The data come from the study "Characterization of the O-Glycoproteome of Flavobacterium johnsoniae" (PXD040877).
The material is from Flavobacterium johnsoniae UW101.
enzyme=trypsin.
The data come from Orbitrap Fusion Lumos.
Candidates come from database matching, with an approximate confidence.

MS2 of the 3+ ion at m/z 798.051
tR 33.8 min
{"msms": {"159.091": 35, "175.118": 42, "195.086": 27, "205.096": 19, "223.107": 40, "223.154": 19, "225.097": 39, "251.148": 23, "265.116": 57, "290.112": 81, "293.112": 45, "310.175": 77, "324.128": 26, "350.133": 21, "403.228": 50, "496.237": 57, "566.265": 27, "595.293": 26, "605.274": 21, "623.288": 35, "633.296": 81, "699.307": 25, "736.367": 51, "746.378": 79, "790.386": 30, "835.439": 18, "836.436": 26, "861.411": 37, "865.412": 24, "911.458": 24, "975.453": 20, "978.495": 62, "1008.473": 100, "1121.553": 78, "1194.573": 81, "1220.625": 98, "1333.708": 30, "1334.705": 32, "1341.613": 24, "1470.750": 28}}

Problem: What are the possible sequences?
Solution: GSYEGLNNSHIVIFDIHGEYK
Reliability: secure, 99%

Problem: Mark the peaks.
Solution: 195.086: HG internal | 223.154: HI-CO internal | 225.097: SH internal | 251.148: HI internal | 265.116: YE-CO internal | 290.112: b(3)-H2O+ | 293.112: YE internal | 310.175: y(2)+ | 324.128: HGE internal | 350.133: YEG internal | 496.237: y(4)+ | 633.296: y(5)+ | 746.378: y(6)+ | 861.411: y(7)+ | 978.495: y(17)++ | 1008.473: y(8)+ | 1121.553: y(9)+ | 1220.625: y(10)+ | 1333.708: y(11)+ | 1334.705: y(11)+ isotope

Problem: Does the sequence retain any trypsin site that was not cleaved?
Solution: No, none.

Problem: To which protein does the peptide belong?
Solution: Helicase HerA central domain-containing protein (Fjoh_3687, A5FDM3), residues 186 to 206.